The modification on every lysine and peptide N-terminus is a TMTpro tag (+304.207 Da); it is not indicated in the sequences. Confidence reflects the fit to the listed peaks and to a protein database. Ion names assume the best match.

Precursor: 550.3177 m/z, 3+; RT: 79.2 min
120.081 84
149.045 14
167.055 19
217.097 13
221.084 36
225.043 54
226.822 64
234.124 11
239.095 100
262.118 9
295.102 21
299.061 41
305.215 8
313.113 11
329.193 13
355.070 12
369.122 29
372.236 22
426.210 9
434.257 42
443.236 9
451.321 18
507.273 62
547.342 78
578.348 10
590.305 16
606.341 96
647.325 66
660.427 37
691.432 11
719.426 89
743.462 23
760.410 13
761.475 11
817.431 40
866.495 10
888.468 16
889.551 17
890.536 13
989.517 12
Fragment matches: 329.193 (y(3)) | 443.236 (y(4)) | 590.305 (y(5)) | 647.325 (y(6)) | 760.410 (y(7)) | 817.431 (y(8)) | 888.468 (y(9)) | 989.517 (y(10)) | 434.257 (b(1)) | 547.342 (b(2)) | 660.427 (b(3)) | 761.475 (b(4)) | 426.210 (y(4)-NH3) | 743.462 (b(4)-H2O) | 120.081 (F immonium) | 305.215 (whole tag)
Proposed peptide: ELLTAGLGFNGPR
How sure: secure, 99%
Chemical formula: C68[13C]7H122N18[15N]2O21
Mass error: +2.7 ppm
Species: Bdellovibrio bacteriovorus
Order not shown by the fragments: G11-R13

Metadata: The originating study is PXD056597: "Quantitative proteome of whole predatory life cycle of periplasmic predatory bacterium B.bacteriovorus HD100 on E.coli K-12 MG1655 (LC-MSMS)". Material from Bdellovibrio bacteriovorus HD100 was analysed. Recorded for this sample: strain: HD100 and K-12 MG1655; material: cell pellet; genotype: wild type; medium: Ca/HEPES buffer. Protein cleavage by trypsin. The peptides were measured on Orbitrap Fusion Lumos.